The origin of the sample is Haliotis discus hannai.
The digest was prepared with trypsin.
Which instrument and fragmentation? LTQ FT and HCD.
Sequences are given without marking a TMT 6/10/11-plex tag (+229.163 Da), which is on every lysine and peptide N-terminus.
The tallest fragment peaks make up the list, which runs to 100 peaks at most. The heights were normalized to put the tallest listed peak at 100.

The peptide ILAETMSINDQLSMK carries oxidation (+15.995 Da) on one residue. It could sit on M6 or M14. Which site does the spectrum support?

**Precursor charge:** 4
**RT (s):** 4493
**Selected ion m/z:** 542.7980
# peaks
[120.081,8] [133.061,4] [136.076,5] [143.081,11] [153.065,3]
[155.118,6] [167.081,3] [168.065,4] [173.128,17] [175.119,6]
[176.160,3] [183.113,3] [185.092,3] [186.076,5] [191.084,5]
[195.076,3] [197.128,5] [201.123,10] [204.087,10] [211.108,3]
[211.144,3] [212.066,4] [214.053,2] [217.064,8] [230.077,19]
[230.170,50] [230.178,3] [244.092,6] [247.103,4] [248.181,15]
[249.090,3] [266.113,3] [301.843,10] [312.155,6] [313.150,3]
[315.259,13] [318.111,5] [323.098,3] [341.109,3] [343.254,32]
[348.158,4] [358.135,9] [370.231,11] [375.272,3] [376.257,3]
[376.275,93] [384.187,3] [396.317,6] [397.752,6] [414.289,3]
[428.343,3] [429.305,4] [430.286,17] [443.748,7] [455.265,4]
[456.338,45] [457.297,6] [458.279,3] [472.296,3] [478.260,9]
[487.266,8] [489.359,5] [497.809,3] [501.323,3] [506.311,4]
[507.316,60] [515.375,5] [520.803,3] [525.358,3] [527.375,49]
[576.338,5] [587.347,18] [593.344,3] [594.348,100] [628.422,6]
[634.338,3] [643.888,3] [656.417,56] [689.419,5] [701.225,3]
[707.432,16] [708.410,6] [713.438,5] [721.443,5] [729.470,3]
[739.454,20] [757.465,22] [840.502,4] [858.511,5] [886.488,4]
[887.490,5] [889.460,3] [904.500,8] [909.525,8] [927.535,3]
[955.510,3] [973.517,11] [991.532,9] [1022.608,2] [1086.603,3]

So it is M6: ILAETM(ox)SINDQLSMK. Judged by y2 at 507.316, y3 at 594.348 and y4 at 707.432, the fit is to M6 and not to M14.

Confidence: almost certain
Interpreted peaks: int. SI-28 (173.128) | int. SI-18 (183.113) | int. SI (201.123) | int. ND (230.077) | whole tag (230.170) | int. DQ (244.092) | int. TM(ox) (249.090) | a1 (315.259) | b1 (343.254) | int. M(ox)SI (348.158) | int. NDQ (358.135) | y1 (376.275) | a2 (428.343) | b2 (456.338) | y2 (507.316) | b3 (527.375) | y3-18 (576.338) | y3 (594.348) | a4 (628.422) | b4 (656.417) | y4-18 (689.419) | y4 (707.432) | a5 (729.470) | b5-18 (739.454) | b5 (757.465) | b6-64 (840.502) | b6-18 (886.488) | b6 (904.500) | b7-64 (927.535) | b7-18 (973.517) | b7 (991.532) | b8-18 (1086.603)